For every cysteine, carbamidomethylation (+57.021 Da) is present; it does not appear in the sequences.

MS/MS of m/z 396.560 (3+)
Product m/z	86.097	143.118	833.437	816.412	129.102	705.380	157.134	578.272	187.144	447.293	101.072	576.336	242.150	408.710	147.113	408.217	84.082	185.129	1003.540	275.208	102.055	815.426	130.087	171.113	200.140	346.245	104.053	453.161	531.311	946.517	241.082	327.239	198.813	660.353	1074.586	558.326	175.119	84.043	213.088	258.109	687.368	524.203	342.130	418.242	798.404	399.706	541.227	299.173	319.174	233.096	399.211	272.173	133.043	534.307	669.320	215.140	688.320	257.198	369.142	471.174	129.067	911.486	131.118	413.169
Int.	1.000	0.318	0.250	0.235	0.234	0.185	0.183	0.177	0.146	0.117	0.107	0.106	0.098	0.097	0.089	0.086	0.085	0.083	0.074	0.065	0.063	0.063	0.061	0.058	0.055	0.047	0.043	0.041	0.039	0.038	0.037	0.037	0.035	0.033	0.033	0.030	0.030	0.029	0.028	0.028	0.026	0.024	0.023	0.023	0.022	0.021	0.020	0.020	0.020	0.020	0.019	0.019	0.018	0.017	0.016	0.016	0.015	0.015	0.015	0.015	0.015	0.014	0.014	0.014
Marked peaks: 147.113 -> y(1); 275.208 -> y(2); 346.245 -> y(3); 447.293 -> y(4); 576.336 -> y(5); 705.380 -> y(6); 833.437 -> y(7); 946.517 -> y(8); 1003.540 -> y(9); 1074.586 -> y(10); 185.129 -> b(2); 242.150 -> b(3); 129.102 -> y(1)-H2O; 130.087 -> y(1)-NH3; 257.198 -> y(2)-H2O; 558.326 -> y(5)-H2O; 687.368 -> y(6)-H2O; 815.426 -> y(7)-H2O; 816.412 -> y(7)-NH3; 408.217 -> y(7)-H2O(2+); 408.710 -> y(7)-NH3(2+); 157.134 -> a(2); 129.067 -> int AG; 143.118 -> int GI-CO; 171.113 -> int GI; 200.140 -> int AK; 258.109 -> int QE; 299.173 -> int GIQ; 84.043 -> imm E-H2O; 84.082 -> imm K-NH3; 86.097 -> imm L/I; 101.072 -> imm Q; 102.055 -> imm E
Suggested sequence: LAGIQEETAKK
Est. probability: 99%
Competing matches: none found
Molecular formula: C51H90N14O18
Bonds covered: 10 of 10
Measured neutral mass: 1186.658 Da

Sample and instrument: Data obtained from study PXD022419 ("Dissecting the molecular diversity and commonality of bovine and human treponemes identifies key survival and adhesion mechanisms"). Sample details: organism: Treponema phagedenis; material: cell pellet. Enzyme: trypsin. Mass spectrometer used: Q Exactive.